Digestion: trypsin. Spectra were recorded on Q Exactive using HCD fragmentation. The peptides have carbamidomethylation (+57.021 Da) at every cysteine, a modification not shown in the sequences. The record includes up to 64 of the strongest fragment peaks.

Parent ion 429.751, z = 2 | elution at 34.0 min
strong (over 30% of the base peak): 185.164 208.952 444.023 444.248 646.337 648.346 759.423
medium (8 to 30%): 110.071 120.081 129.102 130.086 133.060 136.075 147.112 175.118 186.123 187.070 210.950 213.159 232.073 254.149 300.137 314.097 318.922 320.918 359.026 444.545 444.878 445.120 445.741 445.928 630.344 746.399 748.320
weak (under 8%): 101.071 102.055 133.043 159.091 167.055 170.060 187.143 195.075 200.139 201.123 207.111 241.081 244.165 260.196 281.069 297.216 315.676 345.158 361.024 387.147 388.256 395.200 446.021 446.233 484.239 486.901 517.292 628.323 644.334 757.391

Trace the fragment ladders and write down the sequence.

The precursor is at m/z 429.751, its charge is 2+, and its neutral mass is 857.487 Da.

y series, C-terminal end first, starting from the mass of water plus a proton (19.018):
y1 147.112: +128.094 = K
y2 260.196: +113.084 = L/I
y3 388.256: +128.060 = Q
y4 517.292: +129.036 = E
y5 646.337: +129.045 = E
y6 759.423: +113.086 = L/I
Last y -> MH+ (whole peptide): 99.07 = V

Peptide: VLEEQLK | calculated mass: 857.486 Da. The steps do not tell L from I, so the letters chosen there are not shown by the ladders.

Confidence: 99%
Ion assignments: 101.071 is immonium Q | 102.055 is immonium E | 129.102 is y(1)-H2O | 130.086 is y(1)-NH3 | 147.112 is y(1) | 185.164 is a(2) | 213.159 is b(2) | 260.196 is y(2) | 387.147 is internal-EEQ | 388.256 is y(3) | 517.292 is y(4) | 628.323 is y(5)-H2O | 646.337 is y(5) | 759.423 is y(6)